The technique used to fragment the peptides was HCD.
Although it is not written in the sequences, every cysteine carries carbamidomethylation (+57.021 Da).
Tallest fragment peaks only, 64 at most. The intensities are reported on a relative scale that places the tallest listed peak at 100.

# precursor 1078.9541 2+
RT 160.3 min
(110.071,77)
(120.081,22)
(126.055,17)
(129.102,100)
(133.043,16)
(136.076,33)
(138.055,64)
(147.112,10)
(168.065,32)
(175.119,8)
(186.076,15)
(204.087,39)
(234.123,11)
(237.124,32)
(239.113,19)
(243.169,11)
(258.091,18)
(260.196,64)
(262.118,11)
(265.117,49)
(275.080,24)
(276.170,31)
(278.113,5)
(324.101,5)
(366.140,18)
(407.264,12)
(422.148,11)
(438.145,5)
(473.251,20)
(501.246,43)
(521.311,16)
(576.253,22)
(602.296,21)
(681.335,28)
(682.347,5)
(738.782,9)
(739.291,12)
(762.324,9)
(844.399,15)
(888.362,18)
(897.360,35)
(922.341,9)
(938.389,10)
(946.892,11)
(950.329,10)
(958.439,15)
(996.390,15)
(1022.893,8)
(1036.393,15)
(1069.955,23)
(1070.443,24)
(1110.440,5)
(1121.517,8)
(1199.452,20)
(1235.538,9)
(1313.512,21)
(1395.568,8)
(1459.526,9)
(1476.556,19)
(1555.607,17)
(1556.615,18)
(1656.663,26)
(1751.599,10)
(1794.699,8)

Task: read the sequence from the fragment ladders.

Precursor at m/z 1078.9541 and 2+, hence neutral mass 2155.894 Da.

y ions in order from the C-terminus, measured from water plus a proton (19.018):
y2 260.196: +241.178 = perhaps K + L/I (order unknown)
y3 407.264: +147.068 = F
y4 521.311: +114.047 = N
y5 681.335: +160.024 = C(+57.02)
y6 844.399: +163.064 = Y
y7 958.439: +114.040 = N
y8 1121.517: +163.078 = Y
y? 1555.607: +434.090 = a stretch of undetermined residues
y? 1656.663: +101.056 = T
The last y ion falls 500.24 short of MH+, which corresponds to a stretch of undetermined residues

Reading the b ions from the N-terminus, with a proton (1.007) as the start:
b2 265.117: +264.110 = perhaps T + Y (order unknown)
b4 501.246: +236.129 = perhaps H + V (order unknown)
b5 602.296: +101.050 = T
b6 762.324: +160.028 = C(+57.02)
b7 922.341: +160.017 = C(+57.02)
b8 1036.393: +114.052 = N
b9 1199.452: +163.059 = Y
b10 1313.512: +114.060 = N
b11 1476.556: +163.044 = Y

Sequence with mass gaps: <264.110><236.129>TCCNYNYCNF<241.178>.

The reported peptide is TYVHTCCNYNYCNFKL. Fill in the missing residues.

TY weighs 264.111, for the gap of 264.110.
VH weighs 236.127, for the gap of 236.129.
KL weighs 241.179, for the gap of 241.178.
Peptide mass: 2155.891 Da (calculated).

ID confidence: firm, 99%
Annotated peaks: 260.196 -> y2 +KL; 407.264 -> y3 +F; 521.311 -> y4 +N; 681.335 -> y5 +C; 844.399 -> y6 +Y; 958.439 -> y7 +N; 1121.517 -> y8 +Y; 1235.538 -> y9 +N; 1395.568 -> y10 +C; 1555.607 -> y11 +C; 1656.663 -> y12 +T; 897.360 -> y13²⁺ +H; 946.892 -> y14²⁺ +V; 265.117 -> b2 +TY; 501.246 -> b4 +VH; 602.296 -> b5 +T; 762.324 -> b6 +C; 922.341 -> b7 +C; 1036.393 -> b8 +N; 1199.452 -> b9 +Y; 1313.512 -> b10 +N; 1476.556 -> b11 +Y; 738.782 -> b11²⁺; 243.169 -> y2-NH3; 888.362 -> y13-H2O²⁺; 938.389 -> y14-NH3²⁺; 1459.526 -> b11-NH3; 237.124 -> a2; 473.251 -> a4; 1069.955 -> prec-H2O²⁺; 1070.443 -> prec-NH3²⁺; 234.123 -> NF-CO internal; 239.113 -> HT internal; 262.118 -> NF internal; 275.080 -> CN internal; 276.170 -> FK internal; 278.113 -> NY internal; 324.101 -> YC internal; 422.148 -> CNF internal; 438.145 -> CNY internal; 110.071 -> imm. H; 120.081 -> imm. F; 133.043 -> imm. C(cam); 136.076 -> imm. Y; 1556.615 -> y11+i